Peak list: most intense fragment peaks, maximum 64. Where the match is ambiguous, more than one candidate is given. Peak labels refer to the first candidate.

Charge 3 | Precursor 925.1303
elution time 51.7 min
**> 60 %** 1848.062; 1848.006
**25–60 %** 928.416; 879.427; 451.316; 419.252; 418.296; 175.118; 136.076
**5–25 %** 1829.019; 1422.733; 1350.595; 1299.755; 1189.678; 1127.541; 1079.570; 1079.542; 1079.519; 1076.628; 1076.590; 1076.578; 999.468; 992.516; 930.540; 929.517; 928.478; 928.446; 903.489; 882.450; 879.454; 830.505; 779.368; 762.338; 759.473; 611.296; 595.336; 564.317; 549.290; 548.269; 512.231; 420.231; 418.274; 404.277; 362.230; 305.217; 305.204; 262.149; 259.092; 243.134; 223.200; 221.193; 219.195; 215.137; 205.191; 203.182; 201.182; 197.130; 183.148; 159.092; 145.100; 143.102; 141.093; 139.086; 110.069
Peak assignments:
mz,ion
175.12,y1 +R
611.30,y4 +YSW
928.45,y7 +PGY
999.47,y8 +A
1350.60,y11 +YST
418.30,b1 +[iTRAQ8plex]-I
929.52,b6
1076.59,b7 +F
1189.68,b8 +L
136.08,Imm-Y
159.09,Imm-W
Peptide: [iTRAQ8plex]-IPVEADFLYAYSTAPGYYSWR (probable, 90%)
PTMs: an iTRAQ 8-plex tag on the N-terminus
Monoisotopic mass: 2772.3742 Da
Mass error: -1.9 ppm
Bonds covered: 9 of 20
Protein: Caspase-3 (CASP3, Q8MJU1)
Observed mass: 2772.369 Da
Order taken from the database: P2-D6, Y9-A10, Y11-T13, P15-Y17, Y18-W20

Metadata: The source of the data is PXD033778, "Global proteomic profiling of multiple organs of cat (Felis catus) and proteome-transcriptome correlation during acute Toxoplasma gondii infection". Biological source: Felis catus. Sample conditions: time: 7 days post-infection. The protease used was trypsin. Analysis was carried out on TripleTOF 5600.